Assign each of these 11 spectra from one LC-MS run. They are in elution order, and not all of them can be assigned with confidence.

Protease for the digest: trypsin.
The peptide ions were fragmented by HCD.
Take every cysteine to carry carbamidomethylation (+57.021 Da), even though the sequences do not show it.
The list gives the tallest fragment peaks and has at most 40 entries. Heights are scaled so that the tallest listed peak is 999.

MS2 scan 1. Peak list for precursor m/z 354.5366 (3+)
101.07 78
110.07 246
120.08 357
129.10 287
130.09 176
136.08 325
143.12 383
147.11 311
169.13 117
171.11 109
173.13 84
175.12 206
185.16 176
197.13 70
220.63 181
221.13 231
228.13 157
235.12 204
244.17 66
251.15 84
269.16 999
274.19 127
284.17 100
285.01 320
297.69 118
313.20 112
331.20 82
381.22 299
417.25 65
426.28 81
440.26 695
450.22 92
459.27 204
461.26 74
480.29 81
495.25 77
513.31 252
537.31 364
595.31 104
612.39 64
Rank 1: RGVLSVTSDK (probable, 90%)
Modifications: none
Formula: C44H80N14O16
Calculated monoisotopic mass: 1060.5877 Da
Explained intensity: 18%
Bonds covered: 5 of 9
Assigned peaks: 129.10 (y1-H2O), 130.09 (y1-NH3), 147.11 (y1), 297.69 (b6-H2O 2+), 313.20 (b3), 426.28 (b4), 450.22 (y4), 513.31 (b5), 612.39 (b6)

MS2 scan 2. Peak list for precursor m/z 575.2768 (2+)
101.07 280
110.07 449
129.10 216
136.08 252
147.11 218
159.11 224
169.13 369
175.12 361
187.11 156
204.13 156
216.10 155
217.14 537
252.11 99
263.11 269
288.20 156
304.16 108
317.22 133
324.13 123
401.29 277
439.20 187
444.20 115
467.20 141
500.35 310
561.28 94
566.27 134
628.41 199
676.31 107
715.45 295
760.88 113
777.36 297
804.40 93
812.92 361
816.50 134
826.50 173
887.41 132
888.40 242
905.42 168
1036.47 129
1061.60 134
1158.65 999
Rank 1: IMQTDEDIGK (secure, 99%)
Modifications: none
Formula: C47H80N12O19S
Calculated monoisotopic mass: 1148.5383 Da
Explained intensity: 34%
Bonds covered: 8 of 9
Assigned peaks: 101.07 (Q immonium), 129.10 (y1-H2O), 147.11 (y1), 187.11 (y2-NH3), 204.13 (y2), 217.14 (a2), 317.22 (y3), 444.20 (y8-H2O 2+), 561.28 (y5), 566.27 (precursor-H2O 2+), 676.31 (y6), 777.36 (y7), 887.41 (y8-H2O), 888.40 (y8-NH3), 905.42 (y8), 1036.47 (y9)

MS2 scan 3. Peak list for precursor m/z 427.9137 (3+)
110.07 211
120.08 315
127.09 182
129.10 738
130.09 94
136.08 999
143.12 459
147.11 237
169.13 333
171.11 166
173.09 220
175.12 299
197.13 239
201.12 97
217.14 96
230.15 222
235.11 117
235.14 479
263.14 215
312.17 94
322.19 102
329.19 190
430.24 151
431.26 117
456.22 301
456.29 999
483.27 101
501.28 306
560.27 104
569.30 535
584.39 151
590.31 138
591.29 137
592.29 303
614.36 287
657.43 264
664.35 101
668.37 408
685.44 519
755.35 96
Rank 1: SRPDIVIATPGR (secure, 99%)
Modifications: none
Formula: C55H96N18O17
Calculated monoisotopic mass: 1280.7201 Da
Explained intensity: 24%
Bonds covered: 7 of 11
Assigned peaks: 175.12 (y1), 312.17 (y3-NH3), 329.19 (y3), 430.24 (y4), 456.22 (b4), 483.27 (y5-H2O), 501.28 (y5), 569.30 (b5), 614.36 (y6), 668.37 (b6)

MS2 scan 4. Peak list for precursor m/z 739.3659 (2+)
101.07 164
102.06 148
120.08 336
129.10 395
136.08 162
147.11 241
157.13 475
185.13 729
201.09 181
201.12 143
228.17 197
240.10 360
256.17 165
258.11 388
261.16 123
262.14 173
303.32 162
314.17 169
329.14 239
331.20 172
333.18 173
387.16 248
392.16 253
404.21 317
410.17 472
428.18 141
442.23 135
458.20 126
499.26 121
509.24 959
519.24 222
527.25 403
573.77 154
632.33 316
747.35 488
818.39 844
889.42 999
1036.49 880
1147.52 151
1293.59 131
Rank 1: LAEQFAADLDAADK (secure, 99%)
Modifications: none
Formula: C64H100N16O24
Calculated monoisotopic mass: 1476.7096 Da
Explained intensity: 70%
Bonds covered: 12 of 13
Assigned peaks: 101.07 (Q immonium), 102.06 (E immonium), 120.08 (F immonium), 129.10 (y1-H2O), 147.11 (y1), 157.13 (a2), 185.13 (b2), 201.09 (int AE), 240.10 (int EQ-H2O), 258.11 (int EQ), 262.14 (y2), 314.17 (b3), 329.14 (int AEQ), 333.18 (y3), 404.21 (y4), 442.23 (b4), 519.24 (y5), 573.77 (y11-H2O 2+), 632.33 (y6), 747.35 (y7), 818.39 (y8), 889.42 (y9), 1036.49 (y10), 1147.52 (y11-NH3), 1293.59 (y12)

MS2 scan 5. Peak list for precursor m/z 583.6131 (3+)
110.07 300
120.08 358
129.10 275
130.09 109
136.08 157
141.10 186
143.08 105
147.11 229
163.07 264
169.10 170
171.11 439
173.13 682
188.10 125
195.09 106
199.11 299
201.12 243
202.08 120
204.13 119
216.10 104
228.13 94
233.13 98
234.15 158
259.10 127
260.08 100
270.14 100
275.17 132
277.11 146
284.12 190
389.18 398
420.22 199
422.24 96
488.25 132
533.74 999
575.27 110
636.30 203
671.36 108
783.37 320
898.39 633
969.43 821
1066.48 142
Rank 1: NTGSIEHTMENIFAGK (probable, 90%)
Modifications: none
Formula: C74H117N21O26S
Calculated monoisotopic mass: 1747.8199 Da
Explained intensity: 19%
Bonds covered: 5 of 15
Assigned peaks: 110.07 (H immonium), 120.08 (F immonium), 129.10 (y1-H2O), 130.09 (y1-NH3), 147.11 (y1), 188.10 (a2), 204.13 (y2), 216.10 (b2), 275.17 (y3), 422.24 (y4)

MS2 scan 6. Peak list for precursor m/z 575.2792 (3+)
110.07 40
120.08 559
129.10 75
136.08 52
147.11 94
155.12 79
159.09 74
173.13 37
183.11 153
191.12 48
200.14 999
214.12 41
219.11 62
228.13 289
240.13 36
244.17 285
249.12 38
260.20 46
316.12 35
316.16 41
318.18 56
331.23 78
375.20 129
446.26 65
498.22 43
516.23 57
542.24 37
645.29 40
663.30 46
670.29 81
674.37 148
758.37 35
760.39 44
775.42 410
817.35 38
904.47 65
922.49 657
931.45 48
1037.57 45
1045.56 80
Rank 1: (+42.01)-SFHQQFFTLNNGNK (probable, 90%)
Modifications: acetylation on the N-terminus
Formula: C78H110N22O23
Calculated monoisotopic mass: 1722.8114 Da
Explained intensity: 20%
Bonds covered: 6 of 13
Assigned peaks: 110.07 (H immonium), 120.08 (F immonium), 129.10 (y1-H2O), 147.11 (y1), 249.12 (a2), 318.18 (y3), 542.24 (b4), 670.29 (b5), 760.39 (y7), 817.35 (b6)

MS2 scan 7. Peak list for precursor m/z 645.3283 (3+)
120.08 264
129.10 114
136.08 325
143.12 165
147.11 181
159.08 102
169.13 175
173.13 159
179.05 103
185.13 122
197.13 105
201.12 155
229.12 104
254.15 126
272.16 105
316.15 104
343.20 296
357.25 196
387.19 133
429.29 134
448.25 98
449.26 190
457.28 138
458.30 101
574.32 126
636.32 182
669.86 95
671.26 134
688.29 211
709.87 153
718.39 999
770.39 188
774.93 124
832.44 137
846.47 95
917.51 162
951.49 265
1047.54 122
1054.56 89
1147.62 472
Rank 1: SDANSNVVPVGCLYTPLK (probable, 90%)
Modifications: only the fixed ones
Formula: C84H136N22O28S
Calculated monoisotopic mass: 1932.9615 Da
Explained intensity: 29%
Bonds covered: 6 of 17
Assigned peaks: 129.10 (y1-H2O), 136.08 (Y immonium), 147.11 (y1), 254.15 (int PVG), 357.25 (y3), 458.30 (y4), 671.26 (b7-NH3), 688.29 (b7), 951.49 (y8), 1147.62 (y10)

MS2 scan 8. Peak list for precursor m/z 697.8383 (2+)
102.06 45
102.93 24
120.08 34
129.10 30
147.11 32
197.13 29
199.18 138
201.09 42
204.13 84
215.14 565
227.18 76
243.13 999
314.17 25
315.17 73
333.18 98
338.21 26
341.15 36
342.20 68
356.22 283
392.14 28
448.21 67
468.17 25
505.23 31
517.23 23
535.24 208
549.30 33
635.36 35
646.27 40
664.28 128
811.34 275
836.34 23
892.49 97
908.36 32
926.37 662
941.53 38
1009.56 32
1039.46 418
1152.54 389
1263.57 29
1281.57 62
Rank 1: LELLDFESDEGK (secure, 99%)
Modifications: none
Formula: C61H95N13O24
Calculated monoisotopic mass: 1393.6613 Da
Explained intensity: 92%
Bonds covered: 11 of 11
Assigned peaks: 102.06 (E immonium), 120.08 (F immonium), 129.10 (y1-H2O), 147.11 (y1), 199.18 (int LL-CO), 204.13 (y2), 215.14 (a2), 227.18 (int LL), 243.13 (b2), 315.17 (y3-H2O), 333.18 (y3), 338.21 (b3-H2O), 342.20 (int LLD), 356.22 (b3), 392.14 (int DFE), 448.21 (y4), 505.23 (int LDFE), 517.23 (y5-H2O), 535.24 (y5), 646.27 (y6-H2O), 664.28 (y6), 811.34 (y7), 908.36 (y8-H2O), 926.37 (y8), 1039.46 (y9), 1152.54 (y10), 1263.57 (y11-H2O), 1281.57 (y11)

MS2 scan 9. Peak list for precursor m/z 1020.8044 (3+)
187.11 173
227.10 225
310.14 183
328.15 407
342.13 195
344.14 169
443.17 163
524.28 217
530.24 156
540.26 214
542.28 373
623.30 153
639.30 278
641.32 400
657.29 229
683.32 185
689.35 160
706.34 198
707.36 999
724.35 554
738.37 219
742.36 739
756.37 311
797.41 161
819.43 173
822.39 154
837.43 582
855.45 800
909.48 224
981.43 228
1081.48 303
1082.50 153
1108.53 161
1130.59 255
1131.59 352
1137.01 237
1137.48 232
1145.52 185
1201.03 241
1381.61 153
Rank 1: VSLDDLQQSIEEDEDHVQSTDIAAM(+15.99)QK (uncertain, 60%)
Assigned peaks: 187.11 (b2), 981.43 (y17 2+), 1081.48 (y19 2+), 1108.53 (y10), 1137.01 (y20-NH3 2+), 1145.52 (y20 2+), 1201.03 (y21-NH3 2+)

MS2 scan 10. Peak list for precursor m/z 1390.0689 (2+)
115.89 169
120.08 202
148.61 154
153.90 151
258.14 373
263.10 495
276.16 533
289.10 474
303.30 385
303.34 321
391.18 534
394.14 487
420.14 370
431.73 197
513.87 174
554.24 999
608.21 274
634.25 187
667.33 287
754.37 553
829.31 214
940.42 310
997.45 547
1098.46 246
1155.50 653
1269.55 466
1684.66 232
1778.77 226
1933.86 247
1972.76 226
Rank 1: DFMCQFGDFTNFNGTGGESIYDEK (secure, 99%)
Modifications: only the fixed ones
Formula: C121H167N29O43S2
Calculated monoisotopic mass: 2778.1214 Da
Explained intensity: 72%
Bonds covered: 13 of 23
Assigned peaks: 120.08 (F immonium), 258.14 (y2-H2O), 263.10 (b2), 276.16 (y2), 289.10 (int CQ), 391.18 (y3), 394.14 (b3), 420.14 (int MCQ), 554.24 (y4), 667.33 (y5), 754.37 (y6), 829.31 (b6), 940.42 (y8), 997.45 (y9), 1155.50 (y11), 1269.55 (y12), 1778.77 (y16)

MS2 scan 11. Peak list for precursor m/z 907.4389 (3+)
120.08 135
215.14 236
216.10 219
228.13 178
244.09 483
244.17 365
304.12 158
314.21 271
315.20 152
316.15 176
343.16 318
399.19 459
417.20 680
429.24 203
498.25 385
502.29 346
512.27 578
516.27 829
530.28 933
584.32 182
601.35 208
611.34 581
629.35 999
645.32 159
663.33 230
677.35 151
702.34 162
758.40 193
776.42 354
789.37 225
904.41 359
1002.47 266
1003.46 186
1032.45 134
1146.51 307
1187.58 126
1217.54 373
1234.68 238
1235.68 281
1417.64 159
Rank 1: NEVSSFIDAINLSIANQDSSANDAPK (probable, 90%)
Modifications: none
Formula: C114H182N32O45
Calculated monoisotopic mass: 2719.2937 Da
Explained intensity: 30%
Bonds covered: 11 of 25
Assigned peaks: 120.08 (F immonium), 216.10 (a2), 244.09 (b2), 244.17 (y2), 314.21 (int LSI), 315.20 (y3), 316.15 (int EVS), 343.16 (b3), 702.34 (y7), 789.37 (y8), 904.41 (y9), 1032.45 (y10), 1146.51 (y11), 1217.54 (y12), 1417.64 (y14)